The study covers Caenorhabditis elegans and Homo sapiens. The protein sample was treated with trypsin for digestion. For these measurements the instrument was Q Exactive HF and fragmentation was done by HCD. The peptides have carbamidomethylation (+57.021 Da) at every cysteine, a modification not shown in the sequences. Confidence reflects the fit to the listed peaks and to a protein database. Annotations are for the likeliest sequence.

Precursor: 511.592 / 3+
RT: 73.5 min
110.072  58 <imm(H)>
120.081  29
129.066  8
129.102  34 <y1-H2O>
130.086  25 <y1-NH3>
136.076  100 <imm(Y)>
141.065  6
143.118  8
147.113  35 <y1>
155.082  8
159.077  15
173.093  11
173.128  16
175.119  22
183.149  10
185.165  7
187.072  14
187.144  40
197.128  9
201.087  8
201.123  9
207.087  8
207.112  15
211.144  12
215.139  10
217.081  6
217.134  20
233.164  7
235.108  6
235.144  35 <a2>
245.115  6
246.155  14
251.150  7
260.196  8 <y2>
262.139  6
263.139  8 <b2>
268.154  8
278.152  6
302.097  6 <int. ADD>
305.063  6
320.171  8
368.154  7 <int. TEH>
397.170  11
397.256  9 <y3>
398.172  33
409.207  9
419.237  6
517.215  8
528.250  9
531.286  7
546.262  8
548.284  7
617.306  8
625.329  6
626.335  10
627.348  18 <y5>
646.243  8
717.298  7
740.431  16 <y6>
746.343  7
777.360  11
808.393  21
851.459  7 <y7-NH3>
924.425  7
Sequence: VYADDTQLTEHLK
Confidence: near certain
Modified residues: none; Elemental formula: C67H105N17O24; Calculated mass: 1531.7518 Da; Bond coverage: 6 of 12; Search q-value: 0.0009; Precursor neutral mass: 1531.754 Da; Order not fixed by the main ion series: V1-Y2, A3-Q7, T9-E10